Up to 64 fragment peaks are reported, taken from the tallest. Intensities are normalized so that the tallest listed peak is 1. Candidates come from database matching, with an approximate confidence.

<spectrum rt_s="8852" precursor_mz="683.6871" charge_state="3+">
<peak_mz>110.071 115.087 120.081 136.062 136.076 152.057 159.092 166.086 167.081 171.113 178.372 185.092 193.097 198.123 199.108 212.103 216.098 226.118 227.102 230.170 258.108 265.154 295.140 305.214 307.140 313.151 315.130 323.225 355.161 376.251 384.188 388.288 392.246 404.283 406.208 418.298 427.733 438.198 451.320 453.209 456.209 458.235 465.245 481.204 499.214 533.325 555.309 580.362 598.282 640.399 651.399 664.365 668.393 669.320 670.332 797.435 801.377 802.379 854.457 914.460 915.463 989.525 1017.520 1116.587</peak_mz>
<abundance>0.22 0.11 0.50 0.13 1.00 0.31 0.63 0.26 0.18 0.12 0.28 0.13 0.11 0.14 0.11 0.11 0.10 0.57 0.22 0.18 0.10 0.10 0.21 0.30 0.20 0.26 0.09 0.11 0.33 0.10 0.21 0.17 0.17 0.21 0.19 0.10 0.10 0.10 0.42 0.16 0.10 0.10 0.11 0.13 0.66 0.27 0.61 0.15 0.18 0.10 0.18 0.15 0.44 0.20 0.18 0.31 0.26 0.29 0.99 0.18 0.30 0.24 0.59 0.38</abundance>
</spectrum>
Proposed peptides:
  (tmtpro)-SYIEGYVPSQADVAVF (prob. 0.99)
Modifications: a TMTpro tag on the N-terminus
Chemical formula: C89[13C]7H142N18[15N]2O29
Theoretical neutral mass: 2048.0427 Da
Precursor mass error: -1.6 ppm
Explained intensity: 49%
Taxon: Mus musculus
Order not fixed by the main ion series: P8-A14
Fragment assignments:
| m/z | ion |
|---|---|
| 166.086 | y1+ |
| 265.154 | y2+ |
| 392.246 | b1+ |
| 555.309 | b2+ |
| 668.393 | b3+ |
| 797.435 | b4+ |
| 854.457 | b5+ |
| 1017.520 | b6+ |
| 1116.587 | b7+ |
| 915.463 | y9-H2O+ |
| 640.399 | a3+ |
| 989.525 | a6+ |
| 295.140 | internal-PSQ-H2O |
| 313.151 | internal-PSQ |
| 315.130 | internal-QAD |
| 384.188 | internal-PSQA |
| 499.214 | internal-PSQAD |
| 598.282 | internal-PSQADV |
| 120.081 | imm F |
| 136.076 | imm Y |
| 305.214 | tag ion |

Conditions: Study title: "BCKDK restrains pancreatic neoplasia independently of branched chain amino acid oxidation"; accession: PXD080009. The sample was obtained from Mus musculus. The sample: material: pancreas tissue; extract: phosphopeptide enrichment (Fe-NTA). Proteins were cut into peptides with trypsin. How were the spectra acquired? On Orbitrap Fusion Lumos, using HCD.